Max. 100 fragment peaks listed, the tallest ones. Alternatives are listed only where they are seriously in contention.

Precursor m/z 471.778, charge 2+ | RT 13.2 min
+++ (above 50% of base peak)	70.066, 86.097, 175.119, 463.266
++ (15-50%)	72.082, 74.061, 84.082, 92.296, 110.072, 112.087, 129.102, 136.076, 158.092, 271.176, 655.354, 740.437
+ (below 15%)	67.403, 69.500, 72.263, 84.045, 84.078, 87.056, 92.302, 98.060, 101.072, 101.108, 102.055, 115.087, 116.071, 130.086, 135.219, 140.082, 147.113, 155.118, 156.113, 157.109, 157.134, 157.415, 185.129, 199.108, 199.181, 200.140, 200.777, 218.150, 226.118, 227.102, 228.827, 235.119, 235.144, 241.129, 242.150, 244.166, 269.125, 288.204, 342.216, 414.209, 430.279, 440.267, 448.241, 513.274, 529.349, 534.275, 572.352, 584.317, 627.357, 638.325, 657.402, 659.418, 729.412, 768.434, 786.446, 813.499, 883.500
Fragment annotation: 175.119 (y1 +R) | 288.204 (y2 +L) | 430.279 (y4 +AA) | 529.349 (y5 +V) | 657.402 (y6 +Q) | 786.446 (y7 +E) | 414.209 (b3 +REQ) | 513.274 (b4 +V) | 584.317 (b5 +A) | 655.354 (b6 +A) | 768.434 (b7 +L) | 157.109 (y1-H2O) | 158.092 (y1-NH3) | 271.176 (y2-NH3) | 342.216 (y3-NH3) | 269.125 (b2-NH3) | 638.325 (b6-NH3) | 627.357 (a6) | 740.437 (a7) | 463.266 (precursor-NH3 2+) | 157.134 (int(AL-CO)) | 185.129 (int(AL)) | 242.150 (int(VAA)) | 72.082 (Imm-V) | 84.045 (Imm-E-H2O) | 86.097 (Imm-L/I) | 101.072 (Imm-Q) | 102.055 (Imm-E) | 112.087 (Imm-R-NH3)
Assignment: REQVAALR
Assignment confidence: 0.99
Close rivals: none
Matched intensity: 59%
Backbone bonds with an ion: 7 of 7
Measured neutral mass: 941.541 Da
Order not shown by the fragments: none

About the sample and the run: Digestion enzyme: trypsin. Peptide fragmentation: HCD.